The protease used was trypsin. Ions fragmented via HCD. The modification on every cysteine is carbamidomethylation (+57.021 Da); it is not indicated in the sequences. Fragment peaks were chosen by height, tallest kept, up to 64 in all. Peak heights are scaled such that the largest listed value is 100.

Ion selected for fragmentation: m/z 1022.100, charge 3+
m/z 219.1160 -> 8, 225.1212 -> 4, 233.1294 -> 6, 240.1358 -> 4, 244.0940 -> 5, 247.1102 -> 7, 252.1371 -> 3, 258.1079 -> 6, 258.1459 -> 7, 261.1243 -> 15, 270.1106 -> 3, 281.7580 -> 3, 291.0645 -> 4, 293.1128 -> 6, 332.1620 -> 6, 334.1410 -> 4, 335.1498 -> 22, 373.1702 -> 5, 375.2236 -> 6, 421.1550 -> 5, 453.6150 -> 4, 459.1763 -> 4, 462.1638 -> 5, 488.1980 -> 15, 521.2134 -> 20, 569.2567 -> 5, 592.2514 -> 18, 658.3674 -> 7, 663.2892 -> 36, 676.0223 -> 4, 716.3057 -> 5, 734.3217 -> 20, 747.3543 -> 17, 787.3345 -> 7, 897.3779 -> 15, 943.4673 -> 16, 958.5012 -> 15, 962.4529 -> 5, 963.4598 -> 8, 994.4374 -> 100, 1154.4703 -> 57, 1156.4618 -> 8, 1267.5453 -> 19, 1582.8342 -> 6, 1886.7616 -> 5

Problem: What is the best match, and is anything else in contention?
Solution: SGLDDVEASSSYSNEQQLCPYAAAGECR
Confidence: confident, 99%

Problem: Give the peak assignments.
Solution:
| m/z | ion |
|---|---|
| 335.1498 | y(2) +CR |
| 521.2134 | y(4) +GE |
| 592.2514 | y(5) +A |
| 663.2892 | y(6) +A |
| 734.3217 | y(7) +A |
| 897.3779 | y(8) +Y |
| 994.4374 | y(9) +P |
| 1154.4703 | y(10) +C |
| 1267.5453 | y(11) +L |
| 258.1459 | b(3) +SGL |
| 373.1702 | b(4) +D |
| 488.1980 | b(5) +D |
| 716.3057 | b(7) +VE |
| 787.3345 | b(8) +A |
| 240.1358 | b(3)-H2O |
| 569.2567 | b(6)-H2O |
| 233.1294 | int(PY-CO) |
| 244.0940 | int(NE) |
| 258.1079 | int(EQ) |
| 261.1243 | int(PY) |
| 332.1620 | int(PYA) |
| 421.1550 | int(CPY) |

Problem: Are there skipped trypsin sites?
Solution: Count: 0.

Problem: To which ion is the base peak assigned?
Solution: The peak at m/z 994.4374 is assigned to y(9), which represents the last 9 residues (PYAAAGECR), charge 1+.

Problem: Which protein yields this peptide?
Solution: E3 ubiquitin-protein ligase makorin-2 (MKRN2, Q9H000), residues 153 to 180.